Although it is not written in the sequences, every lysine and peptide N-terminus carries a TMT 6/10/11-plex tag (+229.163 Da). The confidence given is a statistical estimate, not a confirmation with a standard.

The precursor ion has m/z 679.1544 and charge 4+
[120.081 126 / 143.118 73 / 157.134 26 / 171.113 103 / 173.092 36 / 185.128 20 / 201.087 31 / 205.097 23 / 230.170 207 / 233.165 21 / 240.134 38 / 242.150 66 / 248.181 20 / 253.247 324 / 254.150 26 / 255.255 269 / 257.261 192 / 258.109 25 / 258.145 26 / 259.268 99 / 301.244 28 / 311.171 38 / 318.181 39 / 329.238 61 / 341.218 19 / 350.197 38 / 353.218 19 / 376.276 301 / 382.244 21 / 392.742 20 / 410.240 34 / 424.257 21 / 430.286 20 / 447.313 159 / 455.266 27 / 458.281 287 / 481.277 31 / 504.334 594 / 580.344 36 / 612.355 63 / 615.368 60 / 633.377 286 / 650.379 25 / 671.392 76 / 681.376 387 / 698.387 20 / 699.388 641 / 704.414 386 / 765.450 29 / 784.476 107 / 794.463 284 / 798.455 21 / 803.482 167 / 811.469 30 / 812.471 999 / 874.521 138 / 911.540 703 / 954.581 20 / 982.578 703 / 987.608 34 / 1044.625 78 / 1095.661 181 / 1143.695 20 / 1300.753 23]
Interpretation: VEPGSIVAIFGLGTVGLAVAEGAK [very high, 99%]
Error: +2.0 ppm | Matched intensity: 85% | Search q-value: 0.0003 | Residues the ladder does not order: P3-G4, F10-T14
Labelled peaks: 120.08 is Imm-F, 143.12 is VA-CO internal, 157.13 is AI-CO internal, 171.11 is VA internal, 173.09 is AE-CO internal, 185.13 is AI internal, 201.09 is AE internal, 205.10 is FG internal, 230.17 is whole tag, 240.13 is GSI-H2O internal, 242.15 is GLA internal, 258.11 is AEG internal, 258.15 is GSI internal, 301.24 is a1, 318.18 is IFG internal, 329.24 is b1, 341.22 is VGLA internal, 376.28 is y1, 430.29 is a2, 447.31 is y2, 458.28 is b2, 504.33 is y3, 612.36 is b4, 615.37 is y4-H2O, 633.38 is y4, 671.39 is a5, 681.38 is b5-H2O, 699.39 is b5, 704.41 is y5, 784.48 is a6, 794.46 is b6-H2O, 803.48 is y6, 812.47 is b6, 874.52 is y7, 911.54 is b7, 954.58 is a8, 982.58 is b8, 987.61 is y8, 1044.63 is y9, 1095.66 is b9, 1143.70 is y10

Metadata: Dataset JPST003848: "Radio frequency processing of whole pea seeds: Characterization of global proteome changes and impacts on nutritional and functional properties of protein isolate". Source species: Lathyrus oleraceus subsp. oleraceus. The sample: material: seed protein isolate. The protein sample was treated with trypsin for digestion. The peptides were measured on Q Exactive.